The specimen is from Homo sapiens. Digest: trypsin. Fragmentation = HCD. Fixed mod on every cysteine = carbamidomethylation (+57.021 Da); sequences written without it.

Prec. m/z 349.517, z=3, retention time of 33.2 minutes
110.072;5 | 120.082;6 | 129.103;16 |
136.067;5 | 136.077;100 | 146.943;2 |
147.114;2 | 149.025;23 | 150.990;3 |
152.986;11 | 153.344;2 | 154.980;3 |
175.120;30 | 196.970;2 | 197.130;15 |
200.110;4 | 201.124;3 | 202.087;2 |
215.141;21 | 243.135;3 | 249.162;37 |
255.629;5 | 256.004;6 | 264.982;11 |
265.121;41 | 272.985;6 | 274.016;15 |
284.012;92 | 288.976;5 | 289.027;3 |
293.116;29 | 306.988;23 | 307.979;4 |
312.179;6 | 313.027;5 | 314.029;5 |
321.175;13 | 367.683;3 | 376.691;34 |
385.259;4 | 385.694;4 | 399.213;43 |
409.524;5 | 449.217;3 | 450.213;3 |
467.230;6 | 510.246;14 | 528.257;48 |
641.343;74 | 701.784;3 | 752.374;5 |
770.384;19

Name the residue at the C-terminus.
Arginine [R].

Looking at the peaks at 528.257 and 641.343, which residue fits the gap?
With a residue mass of 113.084, leucine or isoleucine (L/I) matches the gap of 113.086.

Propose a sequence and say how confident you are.
LYELESHR
Confidence: 0.99

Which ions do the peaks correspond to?
136.077 (imm Y) | 641.343 (y5) | 528.257 (y4) | 399.213 (y3) | 265.121 (int YE-CO) | 249.162 (a2) | 376.691 (y6-H2O^2) | 175.120 (y1) | 293.116 (int YE) | 215.141 (int EL-CO) | 770.384 (y6) | 510.246 (y4-H2O) | 321.175 (y5^2) | 312.179 (y2) | 467.230 (y7^2) | 110.072 (imm H) | 255.629 (y4-H2O^2) | 752.374 (y6-H2O) | 385.694 (y6^2) | 200.110 (y3^2) | 243.135 (int EL)

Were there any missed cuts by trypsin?
Missed sites: 0.

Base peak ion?
m/z 136.077, ion imm Y, the immonium ion of tyrosine.

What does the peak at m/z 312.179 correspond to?
The ion at m/z 312.179 is y2, corresponding to the last 2 residues (HR), charge 1+.